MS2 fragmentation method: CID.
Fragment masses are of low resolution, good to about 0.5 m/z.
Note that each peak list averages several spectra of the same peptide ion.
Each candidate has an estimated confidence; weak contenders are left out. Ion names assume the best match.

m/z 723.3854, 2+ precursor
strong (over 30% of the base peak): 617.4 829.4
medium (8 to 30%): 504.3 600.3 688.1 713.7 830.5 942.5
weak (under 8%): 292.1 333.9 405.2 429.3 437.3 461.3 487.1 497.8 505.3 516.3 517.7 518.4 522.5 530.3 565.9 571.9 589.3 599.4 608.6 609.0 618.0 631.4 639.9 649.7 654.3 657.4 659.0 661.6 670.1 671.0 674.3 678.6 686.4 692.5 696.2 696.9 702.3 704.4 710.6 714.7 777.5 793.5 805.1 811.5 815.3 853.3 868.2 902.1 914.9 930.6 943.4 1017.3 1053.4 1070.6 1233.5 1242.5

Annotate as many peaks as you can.
429.3: y4, 516.3: y5, 829.4: y8, 942.5: y9, 1070.6: y10, 1233.5: y11, 504.3: b4, 617.4: b5, 930.6: b8, 811.5: y8-H2O, 600.3: b5-NH3, 589.3: a5, 505.3: b4 13C, 830.5: y8 13C, 943.4: y9 13C

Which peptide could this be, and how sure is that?
IVYQIPTDSPQGK
Probability correct: 99%

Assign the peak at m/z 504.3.
The peak at m/z 504.3 is assigned to b4, which represents the first 4 residues (IVYQ), charge 1+.

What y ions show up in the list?
y4, y5, y8, y9, y10 and y11.